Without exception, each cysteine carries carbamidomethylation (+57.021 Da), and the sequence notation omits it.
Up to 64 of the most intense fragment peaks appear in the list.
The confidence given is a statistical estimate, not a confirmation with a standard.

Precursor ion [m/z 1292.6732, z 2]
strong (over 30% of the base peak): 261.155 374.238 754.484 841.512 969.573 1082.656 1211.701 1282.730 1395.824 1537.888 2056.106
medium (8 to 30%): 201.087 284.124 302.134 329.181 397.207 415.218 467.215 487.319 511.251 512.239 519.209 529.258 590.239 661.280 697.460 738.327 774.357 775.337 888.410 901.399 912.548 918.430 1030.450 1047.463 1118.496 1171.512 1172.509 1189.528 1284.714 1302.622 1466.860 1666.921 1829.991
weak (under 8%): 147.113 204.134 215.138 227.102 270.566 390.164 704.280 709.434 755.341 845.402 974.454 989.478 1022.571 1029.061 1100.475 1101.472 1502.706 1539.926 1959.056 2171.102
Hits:
* AETLNPEYEAAIAELGASGPLIIGGK, very high
Formula: C115H186N28O39; Calculated mass: 2583.3432 Da; Precursor error: -4.4 ppm; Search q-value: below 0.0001; Residues whose order the peaks leave open: A1-E2, P20-L21
Explained peaks:
- y1, 147.113
- b2, 201.087
- y2, 204.134
- internal TL, 215.138
- internal PE, 227.102
- y3, 261.155
- b3-H2O, 284.124
- b3, 302.134
- internal TLN, 329.181
- y4, 374.238
- internal PEY, 390.164
- b4-H2O, 397.207
- b4, 415.218
- y5, 487.319
- b5-H2O, 511.251
- b5-NH3, 512.239
- internal PEYE, 519.209
- b5, 529.258
- internal PEYEAA, 661.280
- y7, 697.460
- b7-NH3, 738.327
- y8, 754.484
- y9, 841.512
- b8-NH3, 901.399
- y10, 912.548
- b8, 918.430
- y11, 969.573
- b9-NH3, 1030.450
- b9, 1047.463
- y12, 1082.656
- b10-H2O, 1100.475
- b10-NH3, 1101.472
- b10, 1118.496
- b11-H2O, 1171.512
- b11-NH3, 1172.509
- b11, 1189.528
- y13, 1211.701
- y14, 1282.730
- b12, 1302.622
- y15, 1395.824
- y16, 1466.860
- b14, 1502.706
- y17, 1537.888
- y18, 1666.921
- y19, 1829.991
- y20, 1959.056
- y21, 2056.106

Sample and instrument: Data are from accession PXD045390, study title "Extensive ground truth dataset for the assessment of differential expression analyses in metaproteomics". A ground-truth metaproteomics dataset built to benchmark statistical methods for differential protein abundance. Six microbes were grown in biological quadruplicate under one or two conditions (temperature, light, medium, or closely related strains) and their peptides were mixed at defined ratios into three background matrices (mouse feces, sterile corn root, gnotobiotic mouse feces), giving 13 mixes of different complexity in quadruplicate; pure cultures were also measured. Enzyme used for proteolysis: trypsin. Fragmentation: HCD; instrument: Orbitrap Exploris 480.